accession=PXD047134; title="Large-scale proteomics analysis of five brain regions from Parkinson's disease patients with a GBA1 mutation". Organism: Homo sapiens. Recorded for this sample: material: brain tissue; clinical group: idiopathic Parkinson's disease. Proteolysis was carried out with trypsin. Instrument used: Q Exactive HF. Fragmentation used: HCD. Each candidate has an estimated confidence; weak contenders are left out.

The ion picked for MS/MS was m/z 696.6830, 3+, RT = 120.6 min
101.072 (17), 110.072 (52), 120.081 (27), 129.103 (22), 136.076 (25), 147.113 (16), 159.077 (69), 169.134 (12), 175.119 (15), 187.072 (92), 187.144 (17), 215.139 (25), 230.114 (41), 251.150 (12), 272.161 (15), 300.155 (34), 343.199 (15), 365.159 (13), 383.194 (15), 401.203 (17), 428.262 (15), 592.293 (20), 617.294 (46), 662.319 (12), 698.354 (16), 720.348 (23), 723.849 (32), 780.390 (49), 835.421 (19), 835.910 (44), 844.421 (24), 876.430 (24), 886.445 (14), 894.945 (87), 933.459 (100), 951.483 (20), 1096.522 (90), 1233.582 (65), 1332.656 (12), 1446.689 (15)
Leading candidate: DALTQINVHYGGVQNLCSR (near certain, 99%)
Modifications: none
Calculated monoisotopic mass: 2087.0218 Da
Mass error: +2.6 ppm
Backbone bonds with an ion: 14 of 18
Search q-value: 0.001
Source protein: Plasma membrane calcium-transporting ATPase 4 (ATP2B4, P23634)
Species: Homo sapiens
Labelled peaks: {"imm(Q)": 101.072, "imm(H)": 110.072, "imm(Y)": 136.076, "a2": 159.077, "y1": 175.119, "b2": 187.072, "internal-LT-CO": 187.144, "internal-LT": 215.139, "internal-TQ": 230.114, "a3": 272.161, "b3": 300.155, "internal-LTQ": 343.199, "y3": 365.159, "b4-H2O": 383.194, "b4": 401.203, "y5": 592.293, "y11(2+)": 617.294, "y6": 720.348, "y13(2+)": 723.849, "y14(2+)": 780.390, "y15-H2O(2+)": 835.421, "y15-NH3(2+)": 835.910, "y15(2+)": 844.421, "y8": 876.430, "y16(2+)": 894.945, "y9": 933.459, "y17(2+)": 951.483, "y10": 1096.522, "y11": 1233.582, "y12": 1332.656, "y13": 1446.689}